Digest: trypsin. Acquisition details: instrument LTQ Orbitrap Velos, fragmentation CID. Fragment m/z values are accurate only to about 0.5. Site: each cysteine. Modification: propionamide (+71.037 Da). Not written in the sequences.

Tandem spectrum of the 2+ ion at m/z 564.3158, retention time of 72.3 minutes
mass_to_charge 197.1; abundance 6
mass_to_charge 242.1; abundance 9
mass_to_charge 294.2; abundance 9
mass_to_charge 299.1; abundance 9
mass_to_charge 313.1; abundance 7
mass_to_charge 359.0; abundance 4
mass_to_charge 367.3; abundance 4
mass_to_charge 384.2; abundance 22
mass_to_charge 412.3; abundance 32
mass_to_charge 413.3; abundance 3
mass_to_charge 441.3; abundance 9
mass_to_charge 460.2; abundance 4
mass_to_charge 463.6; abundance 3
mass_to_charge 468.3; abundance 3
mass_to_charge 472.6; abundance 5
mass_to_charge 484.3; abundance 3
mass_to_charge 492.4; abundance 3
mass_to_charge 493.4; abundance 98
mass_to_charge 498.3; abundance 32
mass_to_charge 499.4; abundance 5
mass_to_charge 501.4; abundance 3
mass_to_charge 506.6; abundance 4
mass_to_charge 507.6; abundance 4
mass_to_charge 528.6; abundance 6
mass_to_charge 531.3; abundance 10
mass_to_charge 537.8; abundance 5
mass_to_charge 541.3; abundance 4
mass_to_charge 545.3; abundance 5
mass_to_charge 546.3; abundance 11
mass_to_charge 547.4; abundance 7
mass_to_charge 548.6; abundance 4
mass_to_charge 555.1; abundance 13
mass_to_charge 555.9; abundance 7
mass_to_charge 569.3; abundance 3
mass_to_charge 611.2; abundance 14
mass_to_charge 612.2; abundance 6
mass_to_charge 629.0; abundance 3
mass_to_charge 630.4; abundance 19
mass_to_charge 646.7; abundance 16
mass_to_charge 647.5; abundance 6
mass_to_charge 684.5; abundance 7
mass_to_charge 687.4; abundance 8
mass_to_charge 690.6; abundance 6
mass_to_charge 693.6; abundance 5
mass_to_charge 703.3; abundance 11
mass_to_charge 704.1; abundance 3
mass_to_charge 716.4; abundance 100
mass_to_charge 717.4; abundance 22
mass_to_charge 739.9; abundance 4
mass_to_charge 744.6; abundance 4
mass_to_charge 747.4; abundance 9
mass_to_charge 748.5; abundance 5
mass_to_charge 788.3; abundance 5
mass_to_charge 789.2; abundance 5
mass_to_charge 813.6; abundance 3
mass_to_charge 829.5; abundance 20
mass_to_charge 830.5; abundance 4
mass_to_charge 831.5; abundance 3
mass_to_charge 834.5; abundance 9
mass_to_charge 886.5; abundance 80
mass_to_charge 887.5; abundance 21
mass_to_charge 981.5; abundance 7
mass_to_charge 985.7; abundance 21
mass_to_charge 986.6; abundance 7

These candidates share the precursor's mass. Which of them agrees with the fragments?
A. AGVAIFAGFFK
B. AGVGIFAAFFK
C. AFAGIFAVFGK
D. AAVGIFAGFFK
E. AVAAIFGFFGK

The answer is D, AAVGIFAGFFK. Compare the matched b and y ions: 14 for A, 7 for B, 3 for C, 18 for D and 8 for E.

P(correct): 0.99
Marked peaks:
* 294.2 = y2 +FK
* 441.3 = y3 +F
* 498.3 = y4 +G
* 569.3 = y5 +A
* 716.4 = y6 +F
* 829.5 = y7 +I
* 886.5 = y8 +G
* 985.7 = y9 +V
* 493.4 = y9^2
* 242.1 = b3 +AAV
* 299.1 = b4 +G
* 412.3 = b5 +I
* 630.4 = b7 +FA
* 687.4 = b8 +G
* 834.5 = b9 +F
* 981.5 = b10 +F
* 541.3 = b6-18
* 555.1 = precursor-18^2
* 413.3 = b5 isotope
* 499.4 = y4 isotope
* 717.4 = y6 isotope
* 830.5 = y7 isotope
* 887.5 = y8 isotope
* 986.6 = y9 isotope